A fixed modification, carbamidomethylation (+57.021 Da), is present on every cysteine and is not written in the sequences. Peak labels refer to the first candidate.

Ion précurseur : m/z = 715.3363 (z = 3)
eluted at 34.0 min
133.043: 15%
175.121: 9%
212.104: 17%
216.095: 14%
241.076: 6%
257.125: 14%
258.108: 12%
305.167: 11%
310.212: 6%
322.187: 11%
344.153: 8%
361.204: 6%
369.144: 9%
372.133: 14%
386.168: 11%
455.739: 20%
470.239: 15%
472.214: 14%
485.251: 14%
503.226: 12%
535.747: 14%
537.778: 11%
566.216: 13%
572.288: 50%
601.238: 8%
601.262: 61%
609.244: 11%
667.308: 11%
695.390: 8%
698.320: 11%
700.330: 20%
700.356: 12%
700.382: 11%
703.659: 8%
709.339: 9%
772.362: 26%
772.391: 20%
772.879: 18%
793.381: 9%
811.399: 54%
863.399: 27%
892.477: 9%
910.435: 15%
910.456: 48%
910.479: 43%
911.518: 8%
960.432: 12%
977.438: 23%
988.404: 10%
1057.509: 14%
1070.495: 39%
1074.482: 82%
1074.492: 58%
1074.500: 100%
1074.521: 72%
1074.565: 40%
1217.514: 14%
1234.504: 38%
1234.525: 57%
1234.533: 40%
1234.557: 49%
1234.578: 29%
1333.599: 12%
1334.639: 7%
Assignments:
| m/z | ion |
|---|---|
| 175.121 | y1 |
| 322.187 | y2 |
| 485.251 | y3 |
| 572.288 | y4 |
| 700.330 | y5 |
| 863.399 | y6 |
| 977.438 | y7 |
| 1074.500 | y8 |
| 1234.533 | y9 |
| 1333.599 | y10 |
| 667.308 | y10++ |
| 772.362 | y12++ |
| 216.095 | b2 |
| 344.153 | b3 |
| 472.214 | b4 |
| 601.262 | b5 |
| 698.320 | b6 |
| 811.399 | b7 |
| 910.456 | b8 |
| 1070.495 | b9 |
| 305.167 | y2-NH3 |
| 960.432 | y7-NH3 |
| 1217.514 | y9-NH3 |
| 793.381 | b7-H2O |
| 709.339 | prec-H2O+++ |
| 212.104 | internal-PN |
| 257.125 | internal-QQ |
| 258.108 | internal-QE |
| 310.212 | internal-PLV |
| 372.133 | internal-CPN |
| 386.168 | internal-QQE |
| 503.226 | internal-PNYQ |
| 133.043 | imm. C(cam) |
Ranking:
1. SQQQEPLVCPNYQSYFR	0.99
PTMs: only the fixed ones | Formula: C94H138N26O30S | Monoisotopic mass: 2142.9793 Da | Share of listed intensity explained: 51% | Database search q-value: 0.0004 | Precursor neutral mass: 2142.987 Da

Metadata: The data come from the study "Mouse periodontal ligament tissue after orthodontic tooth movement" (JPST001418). The sample was taken from Mus musculus. Experimental condition: strain: C57BL/6J; material: periodontal ligament, distal side (tension); treatment: none (contralateral control molar); time: 14 days. Digested with trypsin. Mass spectrometer used: TripleTOF 5600.